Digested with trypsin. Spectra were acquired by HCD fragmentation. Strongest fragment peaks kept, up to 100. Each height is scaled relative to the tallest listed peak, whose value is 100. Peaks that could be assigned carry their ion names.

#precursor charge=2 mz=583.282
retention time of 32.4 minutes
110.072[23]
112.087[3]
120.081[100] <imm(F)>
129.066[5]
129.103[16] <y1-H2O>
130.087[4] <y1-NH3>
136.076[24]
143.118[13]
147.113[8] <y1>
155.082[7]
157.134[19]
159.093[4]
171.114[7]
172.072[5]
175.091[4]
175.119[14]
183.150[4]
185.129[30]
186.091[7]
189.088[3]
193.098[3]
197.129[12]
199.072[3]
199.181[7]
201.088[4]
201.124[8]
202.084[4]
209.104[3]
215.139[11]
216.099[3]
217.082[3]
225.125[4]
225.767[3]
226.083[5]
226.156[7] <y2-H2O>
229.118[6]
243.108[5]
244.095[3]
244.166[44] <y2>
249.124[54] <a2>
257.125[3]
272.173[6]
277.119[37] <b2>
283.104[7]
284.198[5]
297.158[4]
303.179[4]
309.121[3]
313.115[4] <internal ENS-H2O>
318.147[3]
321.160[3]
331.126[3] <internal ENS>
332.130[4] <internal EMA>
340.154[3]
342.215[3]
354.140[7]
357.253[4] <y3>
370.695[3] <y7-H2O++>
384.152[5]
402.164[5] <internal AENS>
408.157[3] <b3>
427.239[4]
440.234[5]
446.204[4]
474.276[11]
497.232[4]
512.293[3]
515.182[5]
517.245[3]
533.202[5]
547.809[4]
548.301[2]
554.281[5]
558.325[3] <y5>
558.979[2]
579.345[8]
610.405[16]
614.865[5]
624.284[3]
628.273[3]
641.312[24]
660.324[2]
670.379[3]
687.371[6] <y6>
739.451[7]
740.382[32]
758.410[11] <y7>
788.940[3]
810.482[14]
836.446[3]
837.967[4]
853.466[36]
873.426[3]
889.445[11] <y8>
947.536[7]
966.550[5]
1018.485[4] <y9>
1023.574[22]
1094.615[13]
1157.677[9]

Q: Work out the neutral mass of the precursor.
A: (m/z − 1.00728) × 2 = 1164.549 Da.

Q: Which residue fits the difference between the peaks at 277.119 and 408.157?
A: The match is methionine (M): gap 131.038, residue mass 131.040.

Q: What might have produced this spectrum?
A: FEMAENSIPK
ID confidence: 0.99
Further peaks fit a co-eluting peptide: LAVENGAAGIIVSNHGAR, 3+, precursor 583.65. Ions: y1 175.119, b2 185.129, b3 284.198, y3 303.179, y5 554.281, y6 641.312, y7 740.382, y8 853.466, y9 966.550, y10 1023.574, y11 1094.615